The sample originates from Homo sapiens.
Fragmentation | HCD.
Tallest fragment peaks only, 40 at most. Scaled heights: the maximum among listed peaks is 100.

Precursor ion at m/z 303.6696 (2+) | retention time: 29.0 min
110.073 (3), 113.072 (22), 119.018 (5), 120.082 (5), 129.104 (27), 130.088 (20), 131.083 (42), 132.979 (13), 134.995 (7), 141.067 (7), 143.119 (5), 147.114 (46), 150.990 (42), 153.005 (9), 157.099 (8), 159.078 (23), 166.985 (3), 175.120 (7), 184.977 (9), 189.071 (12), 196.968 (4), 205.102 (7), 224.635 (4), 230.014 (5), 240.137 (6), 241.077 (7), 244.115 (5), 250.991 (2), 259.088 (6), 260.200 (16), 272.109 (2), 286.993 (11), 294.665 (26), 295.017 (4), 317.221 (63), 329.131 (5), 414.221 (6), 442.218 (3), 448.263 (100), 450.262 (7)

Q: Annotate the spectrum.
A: 147.114 [y1 +K], 260.200 [y2 +L], 317.221 [y3 +G], 448.263 [y4 +M], 224.635 [y4++], 159.078 [b2 +GT], 129.104 [y1-H2O], 130.088 [y1-NH3], 141.067 [b2-H2O], 272.109 [b3-H2O], 329.131 [b4-H2O], 442.218 [b5-H2O], 131.083 [a2], 294.665 [prec-H2O++], 189.071 [internal MG]

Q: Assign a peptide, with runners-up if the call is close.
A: GTMGLK - fairly confident, 90%

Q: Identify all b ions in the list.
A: b2.

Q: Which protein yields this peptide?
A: NAD-dependent protein deacylase sirtuin-6 (SIRT6, Q8N6T7), residues 155 to 160 (other genes whose proteins hold it: 1).

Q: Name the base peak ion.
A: m/z 448.263 represents y4, namely the last 4 residues (MGLK), charge 1+.

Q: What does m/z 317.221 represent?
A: Ion y3 is the peak at m/z 317.221: the last 3 residues (GLK), charge 1+.